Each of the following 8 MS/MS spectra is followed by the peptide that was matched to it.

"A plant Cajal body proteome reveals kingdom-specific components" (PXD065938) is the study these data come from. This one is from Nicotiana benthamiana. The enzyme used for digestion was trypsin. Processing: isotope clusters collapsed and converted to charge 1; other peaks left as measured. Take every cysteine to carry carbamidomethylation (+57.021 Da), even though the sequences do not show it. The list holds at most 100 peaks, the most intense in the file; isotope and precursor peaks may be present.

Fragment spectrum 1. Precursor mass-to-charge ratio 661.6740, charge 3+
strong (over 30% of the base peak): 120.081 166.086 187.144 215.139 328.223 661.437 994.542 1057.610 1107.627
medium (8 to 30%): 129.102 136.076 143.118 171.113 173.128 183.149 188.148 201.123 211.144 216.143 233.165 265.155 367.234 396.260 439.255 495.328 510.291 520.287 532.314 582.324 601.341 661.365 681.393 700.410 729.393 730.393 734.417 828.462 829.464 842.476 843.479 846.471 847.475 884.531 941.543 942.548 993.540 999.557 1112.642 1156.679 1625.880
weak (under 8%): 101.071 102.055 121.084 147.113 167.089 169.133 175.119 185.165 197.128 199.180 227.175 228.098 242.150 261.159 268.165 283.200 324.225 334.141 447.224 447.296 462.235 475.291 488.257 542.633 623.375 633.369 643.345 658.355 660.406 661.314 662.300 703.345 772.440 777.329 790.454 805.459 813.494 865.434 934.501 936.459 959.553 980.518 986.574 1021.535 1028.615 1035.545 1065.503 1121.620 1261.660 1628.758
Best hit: SLNM(ox)QIPFTEATLFTPR with an M+1 precursor (high, 90%)
Intensity explained: 10%
Ion assignments: 120.081 immonium F, 520.287 y(4), 173.128 a(2), 734.417 y(6), 201.123 b(2), 1261.660 y(11)-H2O, 633.369 y(5), 703.345 b(6), 101.071 immonium Q, 175.119 y(1), 805.459 y(7), 121.084 immonium F iso1, 1035.545 y(9), 102.055 immonium E, 934.501 y(8)

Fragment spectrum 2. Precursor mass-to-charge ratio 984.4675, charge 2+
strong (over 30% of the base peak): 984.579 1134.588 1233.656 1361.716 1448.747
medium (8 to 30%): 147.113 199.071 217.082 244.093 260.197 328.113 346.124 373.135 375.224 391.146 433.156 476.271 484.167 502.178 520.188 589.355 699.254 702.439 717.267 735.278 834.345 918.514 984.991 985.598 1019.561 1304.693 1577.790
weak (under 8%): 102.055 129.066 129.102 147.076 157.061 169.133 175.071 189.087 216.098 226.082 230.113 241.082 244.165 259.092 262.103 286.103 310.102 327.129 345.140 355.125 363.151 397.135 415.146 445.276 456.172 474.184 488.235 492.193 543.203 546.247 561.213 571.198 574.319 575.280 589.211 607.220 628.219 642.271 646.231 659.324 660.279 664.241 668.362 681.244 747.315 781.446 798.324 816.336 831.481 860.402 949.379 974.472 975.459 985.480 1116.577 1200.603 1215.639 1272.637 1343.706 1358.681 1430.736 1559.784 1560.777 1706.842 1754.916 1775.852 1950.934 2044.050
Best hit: SSSEESGAVDTSELLTDLK (very high, 99%)
Mass error: -0.7 ppm | Intensity explained: 73% | Termini: one end was not made by the enzyme
Ion assignments: 1134.588 y(10), 1233.656 y(11), 1448.747 y(14), 1361.716 y(13), 1304.693 y(12), 1019.561 y(9), 476.271 y(4), 1577.790 y(15), 918.514 y(8), 589.355 y(5), 346.124 internal SEE, 735.278 b(8), 217.082 internal SE, 373.135 b(4)-H2O, 717.267 b(8)-H2O, 244.093 b(3)-H2O, 260.197 y(2), 702.439 y(6), 502.178 b(5)-H2O, 199.071 internal SE-H2O, 520.188 b(5), 375.224 y(3), 391.146 b(4), 433.156 internal SSEE, 147.113 y(1), 328.113 internal SEE-H2O, 834.345 b(9), 259.092 internal EE, 345.140 internal ESGA, 175.071 b(2), 831.481 y(7), 589.211 b(6)-H2O, 1116.577 y(10)-H2O, 607.220 b(6), 816.336 b(9)-H2O, 646.231 b(7)-H2O, 1215.639 y(11)-H2O, 1430.736 y(14)-H2O, 129.102 y(1)-H2O, 262.103 b(3), 147.076 a(2), 664.241 b(7), 157.061 b(2)-H2O, 1559.784 y(15)-H2O, 975.459 prec-H2O++, 1560.777 y(15)-H2O iso1, 363.151 a(4), 216.098 internal SGA, 492.193 a(5), 189.087 internal TS, 949.379 b(10), 129.066 internal GA, 102.055 immonium E, 1343.706 y(13)-H2O, 241.082 internal EE-H2O, 1706.842 y(16), 1775.852 y(17)-H2O

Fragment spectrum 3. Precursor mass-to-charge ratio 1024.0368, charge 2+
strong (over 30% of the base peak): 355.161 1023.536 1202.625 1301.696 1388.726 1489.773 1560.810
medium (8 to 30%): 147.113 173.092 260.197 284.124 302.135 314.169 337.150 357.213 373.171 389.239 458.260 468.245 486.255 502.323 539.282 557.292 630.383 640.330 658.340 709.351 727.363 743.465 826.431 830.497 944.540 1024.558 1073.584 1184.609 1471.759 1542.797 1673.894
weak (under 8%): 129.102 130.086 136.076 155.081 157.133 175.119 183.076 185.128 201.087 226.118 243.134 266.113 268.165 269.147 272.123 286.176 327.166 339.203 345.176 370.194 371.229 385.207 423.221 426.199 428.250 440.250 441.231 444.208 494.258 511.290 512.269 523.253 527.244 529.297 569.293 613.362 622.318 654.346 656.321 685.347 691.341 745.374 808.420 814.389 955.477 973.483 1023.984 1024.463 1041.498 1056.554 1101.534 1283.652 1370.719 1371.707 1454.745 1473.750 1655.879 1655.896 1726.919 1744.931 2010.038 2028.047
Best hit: EATALATSVEENSLQLELK with an M+1 precursor (very high, 99%)
Intensity explained: 83%
Ion assignments: 1489.773 y(13), 1560.810 y(14), 1202.625 y(10), 1388.726 y(12), 1023.536 prec++, 1301.696 y(11), 355.161 b(4)-H2O, 1073.584 y(9), 373.171 b(4), 468.245 b(5)-H2O, 486.255 b(5), 1673.894 y(15), 539.282 b(6)-H2O, 1542.797 y(14)-H2O, 557.292 b(6), 944.540 y(8), 630.383 y(5), 284.124 b(3)-H2O, 502.323 y(4), 458.260 a(5), 640.330 b(7)-H2O, 302.135 b(3), 260.197 y(2), 389.239 y(3), 830.497 y(7), 173.092 a(2), 357.213 internal ATAL, 727.363 b(8)-H2O, 826.431 b(9)-H2O, 1184.609 y(10)-H2O, 658.340 b(7), 743.465 y(6), 147.113 y(1), 1471.759 y(13)-H2O, 371.229 y(3)-H2O, 201.087 b(2), 286.176 internal TAL, 444.208 internal ENSL, 529.297 a(6), 1371.707 y(12)-NH3, 185.128 internal AL, 129.102 y(1)-H2O, 345.176 a(4), 1744.931 y(16), 243.134 internal LE, 1056.554 y(9)-NH3, 1655.879 y(15)-H2O, 183.076 b(2)-H2O, 973.483 b(10), 157.133 internal AL-CO, 745.374 b(8), 268.165 internal TAL-H2O, 955.477 b(10)-H2O, 130.086 y(1)-NH3, 1370.719 y(12)-H2O, 1726.919 y(16)-H2O

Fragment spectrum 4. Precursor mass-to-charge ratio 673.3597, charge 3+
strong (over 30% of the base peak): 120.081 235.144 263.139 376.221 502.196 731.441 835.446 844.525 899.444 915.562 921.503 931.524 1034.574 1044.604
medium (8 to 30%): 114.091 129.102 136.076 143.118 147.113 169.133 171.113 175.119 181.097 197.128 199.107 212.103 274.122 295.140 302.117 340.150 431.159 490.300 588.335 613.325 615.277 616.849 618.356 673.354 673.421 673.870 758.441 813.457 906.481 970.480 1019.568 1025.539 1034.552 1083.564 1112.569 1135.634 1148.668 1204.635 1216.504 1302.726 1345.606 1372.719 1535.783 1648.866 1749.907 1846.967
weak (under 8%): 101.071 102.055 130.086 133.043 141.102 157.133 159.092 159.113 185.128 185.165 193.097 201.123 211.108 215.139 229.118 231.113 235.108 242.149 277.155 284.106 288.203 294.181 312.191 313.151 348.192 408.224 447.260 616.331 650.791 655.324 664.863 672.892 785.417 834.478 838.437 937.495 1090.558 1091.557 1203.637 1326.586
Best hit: GLPTLYFISPDPNKDAIR with an M+1 precursor (high, 90%)
Intensity explained: 18%
Ion assignments: 120.081 immonium F, 1112.569 y(10), 136.076 immonium Y, 1535.783 y(13), 813.457 y(7), 1025.539 y(9), 1648.866 y(14), 143.118 a(2), 1372.719 y(12), 1846.967 y(16), 1749.907 y(15), 175.119 y(1), 613.325 y(11)++, 171.113 b(2), 616.331 y(16)+++, 288.203 y(2)

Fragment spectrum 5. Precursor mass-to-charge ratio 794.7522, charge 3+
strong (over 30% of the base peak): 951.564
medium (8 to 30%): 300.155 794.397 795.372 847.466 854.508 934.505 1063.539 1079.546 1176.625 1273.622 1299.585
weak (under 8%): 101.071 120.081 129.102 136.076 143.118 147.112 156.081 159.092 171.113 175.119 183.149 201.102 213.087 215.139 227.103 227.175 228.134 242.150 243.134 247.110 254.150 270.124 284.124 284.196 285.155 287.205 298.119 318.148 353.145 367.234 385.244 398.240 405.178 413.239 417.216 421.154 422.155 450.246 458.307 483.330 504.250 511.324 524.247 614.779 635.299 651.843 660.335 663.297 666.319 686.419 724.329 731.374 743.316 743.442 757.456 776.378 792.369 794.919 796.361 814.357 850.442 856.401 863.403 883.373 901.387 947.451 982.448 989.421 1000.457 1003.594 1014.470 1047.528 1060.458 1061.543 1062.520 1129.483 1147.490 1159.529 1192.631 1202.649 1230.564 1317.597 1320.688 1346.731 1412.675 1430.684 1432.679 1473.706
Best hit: AVM(ox)VSAKEDPDASLPPAIDGLLR with an M+1 precursor (very high, 99%)
Intensity explained: 47%
Ion assignments: 951.564 y(9), 854.508 y(8), 1299.585 b(13)-H2O, 300.155 internal AID, 318.148 b(3), 458.307 y(4), 1317.597 b(13), 947.451 b(9), 1230.564 b(12), 1159.529 b(11), 1430.684 b(14), 143.118 a(2), 171.113 b(2), 1047.528 b(21)++, 175.119 y(1), 417.216 b(4), 213.087 internal DP, 757.456 y(7), 254.150 b(3)-CH4SO, 247.110 internal VM(ox), 1412.675 b(14)-H2O, 686.419 y(6), 227.175 internal LL, 284.124 internal PDA, 405.178 internal M(ox)VSA, 504.250 b(5), 284.196 internal GLL

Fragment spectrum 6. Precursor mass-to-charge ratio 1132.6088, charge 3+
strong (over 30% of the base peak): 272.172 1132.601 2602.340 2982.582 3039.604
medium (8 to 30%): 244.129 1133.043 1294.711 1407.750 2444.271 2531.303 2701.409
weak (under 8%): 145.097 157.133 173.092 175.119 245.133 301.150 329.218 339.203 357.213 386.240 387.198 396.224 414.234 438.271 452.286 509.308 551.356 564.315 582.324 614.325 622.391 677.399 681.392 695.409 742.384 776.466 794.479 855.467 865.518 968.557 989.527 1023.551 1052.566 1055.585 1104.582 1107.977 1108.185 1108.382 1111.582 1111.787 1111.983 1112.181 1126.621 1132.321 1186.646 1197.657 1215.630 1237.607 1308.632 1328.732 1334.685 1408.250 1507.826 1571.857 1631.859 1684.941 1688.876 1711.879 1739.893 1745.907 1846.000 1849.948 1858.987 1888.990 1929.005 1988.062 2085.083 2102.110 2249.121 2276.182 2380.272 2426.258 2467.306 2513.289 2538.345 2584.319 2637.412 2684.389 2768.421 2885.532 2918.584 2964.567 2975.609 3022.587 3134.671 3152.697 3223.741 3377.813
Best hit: TAAIGPALVASPATHLN(deam)IGMVNPAASLLQNLDPR with an M+1 precursor (high, 85%)
Intensity explained: 30%
Ion assignments: 272.172 y(2), 1294.711 y(12), 244.129 b(3), 1055.585 y(9), 1126.621 y(10), 329.218 a(4), 173.092 b(2), 855.467 y(7), 695.409 b(8), 357.213 b(4), 794.479 b(9), 742.384 y(6), 414.234 b(5), 2584.319 y(25)-NH3, 396.224 b(5)-H2O, 582.324 b(7), 2964.567 y(29)-NH3, 2426.258 y(23)-NH3, 614.325 y(5), 564.315 b(7)-H2O, 968.557 y(8), 339.203 b(4)-H2O, 386.240 a(5), 677.399 b(8)-H2O, 865.518 b(10), 387.198 y(3), 175.119 y(1), 145.097 a(2), 1197.657 y(11), 452.286 internal PALVA, 1507.826 y(14), 776.466 b(9)-H2O, 2513.289 y(24)-NH3, 245.133 b(3) iso1, 3134.671 y(31)-NH3

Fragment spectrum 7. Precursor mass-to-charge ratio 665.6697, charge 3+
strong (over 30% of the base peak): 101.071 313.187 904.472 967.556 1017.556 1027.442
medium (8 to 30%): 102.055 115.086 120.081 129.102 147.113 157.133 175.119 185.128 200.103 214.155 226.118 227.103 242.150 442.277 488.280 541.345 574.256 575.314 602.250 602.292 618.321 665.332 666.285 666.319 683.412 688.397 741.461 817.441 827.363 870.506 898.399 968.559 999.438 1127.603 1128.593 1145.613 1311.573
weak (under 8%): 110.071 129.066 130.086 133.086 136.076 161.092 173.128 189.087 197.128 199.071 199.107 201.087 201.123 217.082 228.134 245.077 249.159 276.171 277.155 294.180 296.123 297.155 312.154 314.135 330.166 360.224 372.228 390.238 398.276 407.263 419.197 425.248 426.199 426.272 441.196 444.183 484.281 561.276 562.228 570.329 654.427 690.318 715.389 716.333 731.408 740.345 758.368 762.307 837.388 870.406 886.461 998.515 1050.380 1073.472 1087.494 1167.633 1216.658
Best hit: RGDDSAPQAEPESLVPVAR with an M+1 precursor (very high, 99%)
Intensity explained: 37%
Ion assignments: 967.556 y(9), 101.071 immonium Q, 1027.442 b(10), 741.461 y(7), 575.314 y(11)-H2O++, 602.250 b(6), 898.399 b(9), 442.277 y(4), 827.363 b(8), 102.055 immonium E, 541.345 y(5), 175.119 y(1), 870.506 y(8), 665.332 prec+++, 968.559 y(9) iso1, 574.256 a(6), 484.281 y(9)++, 297.155 internal APQ, 426.199 internal PQAE, 314.135 internal PES, 444.183 b(4), 312.154 internal ESL-H2O, 654.427 y(6), 1167.633 y(11), 870.406 a(9), 425.248 y(4)-NH3, 330.166 internal ESL, 296.123 internal PES-H2O

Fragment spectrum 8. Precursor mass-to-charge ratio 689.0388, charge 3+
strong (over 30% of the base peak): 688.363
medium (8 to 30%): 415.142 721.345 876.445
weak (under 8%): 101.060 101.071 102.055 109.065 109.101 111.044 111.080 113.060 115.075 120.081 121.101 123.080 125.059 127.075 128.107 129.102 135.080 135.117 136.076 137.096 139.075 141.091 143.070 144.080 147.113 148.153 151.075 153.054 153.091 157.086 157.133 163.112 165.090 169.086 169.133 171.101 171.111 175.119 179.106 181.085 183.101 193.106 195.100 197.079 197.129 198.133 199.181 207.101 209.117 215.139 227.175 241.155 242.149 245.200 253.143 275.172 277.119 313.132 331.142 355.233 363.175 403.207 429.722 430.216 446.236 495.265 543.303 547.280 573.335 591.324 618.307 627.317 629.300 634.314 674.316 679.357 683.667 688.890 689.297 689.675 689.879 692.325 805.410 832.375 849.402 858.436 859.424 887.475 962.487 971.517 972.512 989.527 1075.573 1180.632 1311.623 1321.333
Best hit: QYASEILAILLQSSTGNQK with an M+1 precursor (very high, 99%)
Intensity explained: 24%
Ion assignments: 876.445 b(8), 721.345 y(7), 849.402 y(8), 962.487 y(9), 832.375 y(8)-NH3, 1075.573 y(10), 805.410 b(7), 634.314 y(6), 858.436 b(8)-H2O, 129.102 y(1)-H2O, 859.424 b(8)-NH3, 147.113 y(1), 136.076 immonium Y, 692.325 b(6), 989.527 b(9), 101.071 a(1), 547.280 y(5), 972.512 b(9)-H2O iso1, 674.316 b(6)-H2O, 275.172 y(2), 102.055 immonium E, 971.517 b(9)-H2O, 355.233 internal LLQ, 446.236 y(4)